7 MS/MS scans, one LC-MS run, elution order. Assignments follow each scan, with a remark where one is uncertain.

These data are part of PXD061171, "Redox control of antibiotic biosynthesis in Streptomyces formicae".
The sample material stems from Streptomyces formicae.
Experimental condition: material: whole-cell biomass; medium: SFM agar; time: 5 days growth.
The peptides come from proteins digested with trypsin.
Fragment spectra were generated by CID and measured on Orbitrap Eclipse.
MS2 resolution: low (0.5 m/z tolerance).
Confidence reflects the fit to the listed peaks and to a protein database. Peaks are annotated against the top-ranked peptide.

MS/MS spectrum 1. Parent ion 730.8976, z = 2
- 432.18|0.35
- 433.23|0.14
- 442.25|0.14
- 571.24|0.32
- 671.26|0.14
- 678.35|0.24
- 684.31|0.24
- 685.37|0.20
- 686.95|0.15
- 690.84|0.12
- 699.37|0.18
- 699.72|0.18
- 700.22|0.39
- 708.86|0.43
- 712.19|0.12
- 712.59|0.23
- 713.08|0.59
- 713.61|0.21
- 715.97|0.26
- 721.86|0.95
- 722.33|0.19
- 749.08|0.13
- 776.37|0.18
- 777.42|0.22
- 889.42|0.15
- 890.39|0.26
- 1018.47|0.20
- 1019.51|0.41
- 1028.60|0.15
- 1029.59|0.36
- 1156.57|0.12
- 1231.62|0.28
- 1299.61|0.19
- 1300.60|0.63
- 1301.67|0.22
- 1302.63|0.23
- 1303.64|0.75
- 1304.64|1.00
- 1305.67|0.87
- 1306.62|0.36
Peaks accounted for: 432.18 = y4, 776.37 = y7, 889.42 = y8, 1018.47 = y9, 442.25 = b1, 571.24 = b2, 684.31 = b3, 1028.60 = b6, 671.26 = y6-H2O, 433.23 = y4 iso1
ID: [TMTpro]-HEISQEGTVR selected as M+1 [about even, 60%]

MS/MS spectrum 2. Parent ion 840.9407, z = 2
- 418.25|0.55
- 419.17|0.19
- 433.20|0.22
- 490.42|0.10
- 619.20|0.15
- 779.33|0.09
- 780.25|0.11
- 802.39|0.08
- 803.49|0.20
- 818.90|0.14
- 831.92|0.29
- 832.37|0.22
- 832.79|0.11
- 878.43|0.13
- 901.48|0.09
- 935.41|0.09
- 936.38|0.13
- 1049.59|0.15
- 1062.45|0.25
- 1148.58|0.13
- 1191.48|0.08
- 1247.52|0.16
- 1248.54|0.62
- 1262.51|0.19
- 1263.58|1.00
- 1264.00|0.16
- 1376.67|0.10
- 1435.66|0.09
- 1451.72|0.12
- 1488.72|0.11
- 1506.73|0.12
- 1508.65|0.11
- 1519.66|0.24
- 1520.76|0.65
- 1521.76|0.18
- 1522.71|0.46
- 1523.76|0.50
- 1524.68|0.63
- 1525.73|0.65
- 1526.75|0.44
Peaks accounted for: 418.25 = y4, 802.39 = y8, 901.48 = y9, 1247.52 = y12, 433.20 = b1, 490.42 = b2, 619.20 = b3, 779.33 = b4, 878.43 = b5, 935.41 = b6, 1262.51 = b9, 1488.72 = b12-NH3, 419.17 = y4 iso1
ID: [TMTpro]-QGEC[Carbamidomethyl]VGLVDATAR selected as M+1 [almost certain, 99%]
Share of listed intensity explained: 22%
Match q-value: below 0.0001
Protein: Leucine-binding protein domain-containing protein (KY5_6467c, A0A291QJ66)

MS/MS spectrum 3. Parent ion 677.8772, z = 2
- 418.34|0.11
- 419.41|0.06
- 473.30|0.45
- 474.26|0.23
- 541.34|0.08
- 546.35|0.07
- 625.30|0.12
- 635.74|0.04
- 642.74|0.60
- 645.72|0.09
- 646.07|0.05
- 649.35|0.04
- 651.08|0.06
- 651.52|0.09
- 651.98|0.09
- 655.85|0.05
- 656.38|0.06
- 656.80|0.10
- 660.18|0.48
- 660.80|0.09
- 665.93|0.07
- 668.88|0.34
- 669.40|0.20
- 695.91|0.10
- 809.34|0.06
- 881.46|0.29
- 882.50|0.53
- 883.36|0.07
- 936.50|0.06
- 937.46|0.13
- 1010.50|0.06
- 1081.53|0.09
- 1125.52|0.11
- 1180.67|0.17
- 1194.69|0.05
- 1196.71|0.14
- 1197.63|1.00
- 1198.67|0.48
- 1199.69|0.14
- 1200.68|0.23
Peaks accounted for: no assignments
ID: unassigned

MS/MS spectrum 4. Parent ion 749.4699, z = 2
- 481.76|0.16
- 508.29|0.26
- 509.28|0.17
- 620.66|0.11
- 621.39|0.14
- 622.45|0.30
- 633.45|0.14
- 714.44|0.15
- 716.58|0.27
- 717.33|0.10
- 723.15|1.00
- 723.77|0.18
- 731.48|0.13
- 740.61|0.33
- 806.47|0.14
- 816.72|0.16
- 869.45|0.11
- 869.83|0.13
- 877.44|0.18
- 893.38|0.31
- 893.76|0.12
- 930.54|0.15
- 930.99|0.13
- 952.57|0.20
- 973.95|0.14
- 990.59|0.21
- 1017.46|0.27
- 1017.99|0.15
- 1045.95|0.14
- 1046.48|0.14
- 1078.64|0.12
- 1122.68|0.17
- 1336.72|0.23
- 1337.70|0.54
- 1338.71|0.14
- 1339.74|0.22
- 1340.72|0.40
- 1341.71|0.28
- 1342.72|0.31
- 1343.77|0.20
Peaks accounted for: 508.29 = y2, 621.39 = y3, 633.45 = b4, 1046.48 = b9
ID: [TMTpro]-AGLSTAALGK[TMTpro] selected as M+1 [about even, 60%]

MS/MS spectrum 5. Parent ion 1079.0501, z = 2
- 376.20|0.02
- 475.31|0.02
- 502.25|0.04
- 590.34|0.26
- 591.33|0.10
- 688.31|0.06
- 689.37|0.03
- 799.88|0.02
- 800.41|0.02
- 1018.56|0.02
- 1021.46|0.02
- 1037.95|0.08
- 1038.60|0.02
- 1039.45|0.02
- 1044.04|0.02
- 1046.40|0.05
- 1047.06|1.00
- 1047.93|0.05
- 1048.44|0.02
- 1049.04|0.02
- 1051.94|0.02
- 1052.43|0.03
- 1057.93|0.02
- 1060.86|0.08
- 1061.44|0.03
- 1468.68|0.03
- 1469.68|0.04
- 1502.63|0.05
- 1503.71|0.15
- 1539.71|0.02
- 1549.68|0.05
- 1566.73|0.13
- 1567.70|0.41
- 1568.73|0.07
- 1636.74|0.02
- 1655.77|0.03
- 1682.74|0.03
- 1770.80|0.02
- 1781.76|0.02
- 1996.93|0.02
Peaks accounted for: 502.25 = y4, 688.31 = y6, 1469.68 = y13, 1566.73 = y14, 376.20 = b1, 475.31 = b2, 590.34 = b3, 1038.60 = b7, 1468.68 = b11, 1539.71 = b12, 1549.68 = y14-NH3, 1021.46 = b7-NH3, 1636.74 = b13-H2O, 591.33 = b3 iso1, 689.37 = y6 iso1
ID: [TMTpro]-AVDPM[Oxidation]FGTLTDADDLVR selected as M+1 [almost certain, 99%]
Share of listed intensity explained: 28%
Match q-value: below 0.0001
Protein: Alpha-glucosidase (KY5_2226, A0A291Q728)

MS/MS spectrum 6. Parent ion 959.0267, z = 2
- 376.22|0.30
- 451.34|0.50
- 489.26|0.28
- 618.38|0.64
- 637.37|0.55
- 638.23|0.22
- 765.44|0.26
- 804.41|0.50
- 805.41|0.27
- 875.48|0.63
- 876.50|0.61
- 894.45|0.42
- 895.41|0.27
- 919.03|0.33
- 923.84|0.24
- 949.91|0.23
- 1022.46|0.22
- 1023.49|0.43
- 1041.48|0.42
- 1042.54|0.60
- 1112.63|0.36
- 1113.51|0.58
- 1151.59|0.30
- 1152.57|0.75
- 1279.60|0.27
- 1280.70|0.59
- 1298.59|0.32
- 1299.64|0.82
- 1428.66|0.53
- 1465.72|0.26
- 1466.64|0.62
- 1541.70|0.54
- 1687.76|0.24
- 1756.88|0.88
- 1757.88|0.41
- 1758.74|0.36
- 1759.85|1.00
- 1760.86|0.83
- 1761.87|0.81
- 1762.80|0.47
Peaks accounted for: 451.34 = y1, 637.37 = y3, 765.44 = y4, 894.45 = y5, 1041.48 = y6, 1112.63 = y7, 1298.59 = y8, 376.22 = b1, 489.26 = b2, 618.38 = b3, 804.41 = b4, 875.48 = b5, 1022.46 = b6, 1151.59 = b7, 1279.60 = b8, 1465.72 = b10, 638.23 = y3 iso1, 805.41 = b4 iso1, 895.41 = y5 iso1
ID: [TMTpro]-ALEWAFEQGEK[TMTpro] selected as M+1 [almost certain, 99%]
Share of listed intensity explained: 37%
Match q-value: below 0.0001
Protein: Quinolinate synthase (nadA, A0A291Q6P4)

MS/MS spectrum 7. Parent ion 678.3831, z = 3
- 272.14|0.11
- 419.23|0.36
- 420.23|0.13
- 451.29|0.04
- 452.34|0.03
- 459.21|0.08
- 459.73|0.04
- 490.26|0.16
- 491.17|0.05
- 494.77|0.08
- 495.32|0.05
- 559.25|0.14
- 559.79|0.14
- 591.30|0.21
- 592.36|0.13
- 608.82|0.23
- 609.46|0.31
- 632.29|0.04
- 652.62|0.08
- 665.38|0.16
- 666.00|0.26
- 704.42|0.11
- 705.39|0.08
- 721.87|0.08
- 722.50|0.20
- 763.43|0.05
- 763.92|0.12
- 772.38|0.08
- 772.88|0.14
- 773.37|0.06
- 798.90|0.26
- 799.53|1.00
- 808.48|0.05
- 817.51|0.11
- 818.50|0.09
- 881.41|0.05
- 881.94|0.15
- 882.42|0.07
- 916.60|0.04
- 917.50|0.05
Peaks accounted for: 272.14 = y2, 419.23 = y3, 490.26 = y4, 591.30 = y5, 704.42 = y6, 817.51 = y7, 916.60 = y8, 917.50 = b6, 559.79 = b8 2+, 608.82 = b9 2+, 665.38 = b10 2+, 721.87 = b11 2+, 772.88 = b12 2+, 881.94 = b14 2+, 763.43 = b12-H2O 2+, 798.90 = b13-H2O 2+, 459.21 = y8 2+ or b6 2+, 420.23 = y3 iso1, 491.17 = y4 iso1
ID: [TMTpro]-VAQEQGAEVILTAFPR [almost certain, 99%]
Share of listed intensity explained: 47%
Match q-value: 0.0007
Protein: Enoyl-[acyl-carrier-protein] reductase [NADH] (KY5_1719c, A0A291Q5H1)